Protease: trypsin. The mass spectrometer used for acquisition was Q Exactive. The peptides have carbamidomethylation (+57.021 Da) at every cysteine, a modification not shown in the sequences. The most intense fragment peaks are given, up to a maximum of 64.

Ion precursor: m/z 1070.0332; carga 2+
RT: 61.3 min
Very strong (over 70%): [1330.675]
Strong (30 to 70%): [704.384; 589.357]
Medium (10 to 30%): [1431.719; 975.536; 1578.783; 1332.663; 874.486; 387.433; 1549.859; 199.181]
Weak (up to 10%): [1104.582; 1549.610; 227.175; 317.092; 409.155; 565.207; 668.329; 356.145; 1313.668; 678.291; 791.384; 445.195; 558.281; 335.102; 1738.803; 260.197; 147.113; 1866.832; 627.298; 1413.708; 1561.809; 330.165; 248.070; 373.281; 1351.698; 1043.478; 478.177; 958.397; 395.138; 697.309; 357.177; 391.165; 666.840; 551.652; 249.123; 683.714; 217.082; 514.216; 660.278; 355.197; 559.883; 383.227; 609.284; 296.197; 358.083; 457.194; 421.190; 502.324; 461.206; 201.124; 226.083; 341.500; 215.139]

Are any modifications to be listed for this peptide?
Yes, it carries deamidation on N14.

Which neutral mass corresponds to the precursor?
The value is 2138.052 Da, the product of (m/z − 1.00728) and 2.

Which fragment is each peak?
1330.675 [y12], 704.384 [y6], 589.357 [y5], 1431.719 [y13], 975.536 [y9], 1578.783 [y14], 874.486 [y8], 199.181 [a2], 1104.582 [y10], 227.175 [b2], 317.092 [internal SSC-18], 409.155 [internal CFT], 356.145 [internal PEE], 445.195 [internal IN(deam)SE], 335.102 [internal SSC], 260.197 [y2], 147.113 [y1], 627.298 [internal PEETGI], 1413.708 [y13-18], 330.165 [internal SEL], 248.070 [internal SC], 373.281 [y3], 395.138 [internal SCF], 249.123 [internal FT], 217.082 [internal SE], 514.216 [internal PEETG], 383.227 [b4-18], 296.197 [b3-18], 457.194 [internal TPEE], 502.324 [y4], 201.124 [internal LS]

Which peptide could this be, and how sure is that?
ILSSCFTPEETGIN(deam)SELIK
Estimated confidence: 99%
Close rivals: none

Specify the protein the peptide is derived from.
V-type ATP synthase beta chain (atpB, A0A0B7GT84, Treponema phagedenis), residues 407 to 425.